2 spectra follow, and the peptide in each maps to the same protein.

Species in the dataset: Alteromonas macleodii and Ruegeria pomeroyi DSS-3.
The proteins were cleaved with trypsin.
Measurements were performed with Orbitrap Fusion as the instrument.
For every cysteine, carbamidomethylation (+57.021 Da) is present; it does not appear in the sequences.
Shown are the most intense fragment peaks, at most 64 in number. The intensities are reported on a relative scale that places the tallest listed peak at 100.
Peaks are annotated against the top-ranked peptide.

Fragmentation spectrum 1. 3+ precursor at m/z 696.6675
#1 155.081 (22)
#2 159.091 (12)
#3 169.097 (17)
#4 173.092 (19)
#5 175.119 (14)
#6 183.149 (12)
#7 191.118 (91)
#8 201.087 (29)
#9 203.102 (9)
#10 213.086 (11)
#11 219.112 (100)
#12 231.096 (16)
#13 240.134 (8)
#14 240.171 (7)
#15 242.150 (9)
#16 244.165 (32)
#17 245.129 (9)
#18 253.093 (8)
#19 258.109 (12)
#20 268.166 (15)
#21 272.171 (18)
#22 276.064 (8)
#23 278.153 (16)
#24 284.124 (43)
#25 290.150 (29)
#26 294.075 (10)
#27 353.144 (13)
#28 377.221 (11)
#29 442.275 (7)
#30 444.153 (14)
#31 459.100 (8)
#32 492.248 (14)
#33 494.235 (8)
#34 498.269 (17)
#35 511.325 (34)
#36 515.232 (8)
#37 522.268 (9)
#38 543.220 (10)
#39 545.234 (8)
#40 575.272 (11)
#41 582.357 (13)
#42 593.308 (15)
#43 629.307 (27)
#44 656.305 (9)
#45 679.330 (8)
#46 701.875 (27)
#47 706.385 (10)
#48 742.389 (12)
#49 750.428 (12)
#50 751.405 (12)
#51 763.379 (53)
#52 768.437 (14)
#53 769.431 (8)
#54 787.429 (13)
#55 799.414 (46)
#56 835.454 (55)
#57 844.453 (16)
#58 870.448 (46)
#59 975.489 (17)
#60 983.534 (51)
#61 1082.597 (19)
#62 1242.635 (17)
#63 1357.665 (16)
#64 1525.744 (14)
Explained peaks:
169.097  internal PA
173.092  internal AE-CO
191.118  a2
201.087  internal AE
219.112  b2
242.150  internal LAG
253.093  internal HD
258.109  internal AEG
276.064  internal DC
278.153  y2
284.124  internal PAD
290.150  b3
377.221  y3
444.153  internal PADC
492.248  y4
543.220  internal PADCV
545.234  b6-H2O
629.307  y5
656.305  internal PADCVL
679.330  y12++
742.389  y6
763.379  y14++
799.414  y7
870.448  y8
983.534  y9
1082.597  y10
1242.635  y11
1357.665  y12
1525.744  y14
Ranked matches:
- FAAEGSPADCVLAGLHDVMK - 99%

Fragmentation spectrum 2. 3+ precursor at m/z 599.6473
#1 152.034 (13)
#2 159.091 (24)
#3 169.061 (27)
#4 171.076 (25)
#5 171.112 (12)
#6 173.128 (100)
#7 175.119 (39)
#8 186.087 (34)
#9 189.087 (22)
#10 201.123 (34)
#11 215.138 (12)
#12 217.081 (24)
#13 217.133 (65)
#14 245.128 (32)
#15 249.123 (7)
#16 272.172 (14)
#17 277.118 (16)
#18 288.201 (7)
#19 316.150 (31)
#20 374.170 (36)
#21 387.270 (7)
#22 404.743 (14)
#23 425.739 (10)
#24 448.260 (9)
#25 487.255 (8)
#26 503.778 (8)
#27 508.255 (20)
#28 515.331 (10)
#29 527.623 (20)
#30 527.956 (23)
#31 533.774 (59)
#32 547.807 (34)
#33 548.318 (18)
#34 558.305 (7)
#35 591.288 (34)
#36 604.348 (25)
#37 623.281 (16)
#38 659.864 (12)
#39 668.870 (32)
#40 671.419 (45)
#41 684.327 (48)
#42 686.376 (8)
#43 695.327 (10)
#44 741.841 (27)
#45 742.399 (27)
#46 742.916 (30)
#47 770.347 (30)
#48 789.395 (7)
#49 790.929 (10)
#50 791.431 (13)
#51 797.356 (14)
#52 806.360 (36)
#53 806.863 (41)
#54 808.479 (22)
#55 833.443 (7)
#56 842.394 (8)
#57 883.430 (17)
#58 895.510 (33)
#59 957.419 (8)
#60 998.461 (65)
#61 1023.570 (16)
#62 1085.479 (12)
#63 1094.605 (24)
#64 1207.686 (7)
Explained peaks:
175.119  y1
189.087  a2
217.081  b2
288.201  y2
374.170  internal PFE
387.270  y3
404.743  y7++
448.260  y8++
487.255  internal PFEI
503.778  y9-NH3++
515.331  y4
527.623  y14+++
527.956  y14+++ iso1
547.807  y10++
604.348  y11++
659.864  y12-H2O++
668.870  y12++
671.419  y6
742.399  y13++
790.929  y14++
791.431  y14++ iso1
808.479  y7
895.510  y8
1023.570  y9
1094.605  y10
1207.686  y11
Ranked matches:
- TDPFEIAQSHGVQVIR - 99%
Looks chimeric with: IGADFFNCVR [z=2] - b2 171.112, y5 695.327, y6 842.394, y7 957.419, y9 1085.479

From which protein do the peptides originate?
5'-nucleotidase SurE (surE, Q5LQ08, Ruegeria pomeroyi).

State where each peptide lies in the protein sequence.
FAAEGSPADCVLAGLHDVMK (65-84), TDPFEIAQSHGVQVIR (139-154).

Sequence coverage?
Coverage: 36 of 260 residues, 14%.